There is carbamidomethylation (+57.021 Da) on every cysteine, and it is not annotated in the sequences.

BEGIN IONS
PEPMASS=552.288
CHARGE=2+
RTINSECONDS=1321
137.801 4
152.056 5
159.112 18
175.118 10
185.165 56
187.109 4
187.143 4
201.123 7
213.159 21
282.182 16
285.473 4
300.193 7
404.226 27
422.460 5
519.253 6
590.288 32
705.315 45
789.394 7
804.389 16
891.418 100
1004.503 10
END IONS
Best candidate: VLSVDADTQR
Match confidence: 99%
Monoisotopic mass: 1102.5619 Da; Share of listed intensity explained: 93%; Bonds covered: 8 of 9; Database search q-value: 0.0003; Neutral mass: 1102.561 Da
Fragment annotation: 175.118 y1 | 404.226 y3 | 519.253 y4 | 590.288 y5 | 705.315 y6 | 804.389 y7 | 891.418 y8 | 1004.503 y9 | 213.159 b2 | 300.193 b3 | 282.182 b3-18 | 185.165 a2 | 159.112 internal SV-28 | 187.109 internal SV | 201.123 internal LS

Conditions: Cleavage enzyme: trypsin. Setup: Q Exactive HF, HCD.